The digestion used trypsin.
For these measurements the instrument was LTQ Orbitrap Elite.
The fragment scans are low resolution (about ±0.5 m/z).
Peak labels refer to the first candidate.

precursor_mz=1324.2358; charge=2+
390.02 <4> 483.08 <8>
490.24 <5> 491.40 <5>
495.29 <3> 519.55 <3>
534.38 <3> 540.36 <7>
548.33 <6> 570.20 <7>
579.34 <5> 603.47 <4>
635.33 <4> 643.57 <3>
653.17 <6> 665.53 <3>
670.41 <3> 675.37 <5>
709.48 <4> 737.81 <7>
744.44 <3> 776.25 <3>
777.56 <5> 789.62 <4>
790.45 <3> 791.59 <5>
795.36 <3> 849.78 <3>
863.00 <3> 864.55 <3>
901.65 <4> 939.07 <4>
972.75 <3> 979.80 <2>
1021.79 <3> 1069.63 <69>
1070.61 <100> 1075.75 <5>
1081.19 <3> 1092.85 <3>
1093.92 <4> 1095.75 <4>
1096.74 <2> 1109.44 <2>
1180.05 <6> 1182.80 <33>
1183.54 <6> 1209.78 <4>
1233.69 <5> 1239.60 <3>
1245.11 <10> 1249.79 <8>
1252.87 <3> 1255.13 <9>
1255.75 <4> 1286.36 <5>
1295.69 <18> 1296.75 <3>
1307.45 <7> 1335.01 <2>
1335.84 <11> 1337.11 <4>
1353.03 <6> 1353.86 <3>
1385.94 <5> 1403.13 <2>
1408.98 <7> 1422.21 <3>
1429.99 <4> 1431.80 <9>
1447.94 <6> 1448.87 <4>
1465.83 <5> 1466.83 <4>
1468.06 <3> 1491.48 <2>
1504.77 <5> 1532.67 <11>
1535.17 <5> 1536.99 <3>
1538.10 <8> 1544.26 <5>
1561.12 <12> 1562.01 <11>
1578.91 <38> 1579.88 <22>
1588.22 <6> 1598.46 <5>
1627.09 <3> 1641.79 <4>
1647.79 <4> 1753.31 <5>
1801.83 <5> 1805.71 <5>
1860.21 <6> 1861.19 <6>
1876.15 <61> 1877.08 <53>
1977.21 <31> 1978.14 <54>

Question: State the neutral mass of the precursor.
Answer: With 1.00728 as the proton mass, (m/z − 1.00728) × 2 = 2646.457 Da.

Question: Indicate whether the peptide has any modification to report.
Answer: Modifications to report: none.

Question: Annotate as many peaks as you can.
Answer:
490.24,y3
603.47,y4
901.65,y7
972.75,y8
1069.63,y9
1182.80,y10
1295.69,y11
1408.98,y12
1536.99,y13
1876.15,y16
1977.21,y17
1081.19,y19^2
1245.11,y22^2
1465.83,b14
1578.91,b15
1860.21,b18
540.36,b6-18
1335.84,b13-17
1447.94,b14-18
1561.12,b15-18
744.44,a8
1296.75,y11 M+1
1466.83,b14 M+1
1562.01,b15-18 M+1
1579.88,b15 M+1
1861.19,b18 M+1
1877.08,y16 M+1

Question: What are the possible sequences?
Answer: SASLQAITPNQQLLLPALNALWER
Assignment confidence: 99%

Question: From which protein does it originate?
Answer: Uncharacterized protein (Tb09.160.3220, Q38F80), residues 1228 to 1251.

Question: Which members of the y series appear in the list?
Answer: y3, y4, y7, y8, y9, y10, y11, y12, y13, y16, y17, y19 and y22.